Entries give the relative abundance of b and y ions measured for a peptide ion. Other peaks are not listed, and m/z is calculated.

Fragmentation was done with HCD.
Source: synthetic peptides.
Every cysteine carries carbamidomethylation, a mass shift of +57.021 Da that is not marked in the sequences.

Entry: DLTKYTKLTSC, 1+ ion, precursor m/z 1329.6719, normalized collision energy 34
179.048 12 y1
229.118 31 b2
266.081 11 y2
330.166 44 b3
367.128 12 y3
458.261 28 b4
480.212 8 y4
608.307 63 y5
621.324 100 b5
709.355 54 y6
722.372 62 b6
850.467 42 b7
872.418 37 y7
963.551 91 b8
1000.513 13 y8
1064.599 41 b9
1101.561 7 y9
1151.631 20 b10
1214.645 8 y10

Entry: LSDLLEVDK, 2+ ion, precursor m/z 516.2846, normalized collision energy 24
147.113 4 y1
201.123 48 b2
262.140 8 y2
316.150 23 b3
361.208 8 y3
429.234 12 b4
490.251 22 y4
542.318 5 b5
603.335 41 y5
671.361 2 b6
716.419 21 y6
831.446 100 y7
885.456 2 b8
918.478 90 y8

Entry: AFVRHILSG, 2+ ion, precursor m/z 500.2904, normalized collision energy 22
163.071 11 y2
219.113 5 b2
276.155 12 y3
362.716 34 b6^2+
389.239 2 y4
391.238 4 y7^2+
419.258 100 b7^2+
462.774 43 b8^2+
464.772 3 y8^2+
474.282 3 b4
526.298 2 y5
611.341 15 b5
682.399 4 y6
724.425 30 b6
781.468 8 y7
837.509 12 b7

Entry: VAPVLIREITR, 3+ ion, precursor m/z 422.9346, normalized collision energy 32
171.113 10 b2
175.119 9 y1
268.166 1 b3
276.167 1 y2
389.251 3 y3
394.243 5 y6^2+
450.785 49 y7^2+
500.319 60 y8^2+
518.293 3 y4
548.846 100 y9^2+
584.364 20 y10^2+

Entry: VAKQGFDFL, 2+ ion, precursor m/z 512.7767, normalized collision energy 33
132.102 87 y1
171.113 44 b2
279.170 51 y2
299.208 9 b3
373.695 6 b7^2+
394.197 3 y3
427.266 23 b4
484.288 14 b5
631.356 8 b6
726.346 5 y6
746.383 100 b7
854.441 93 y7
893.452 16 b8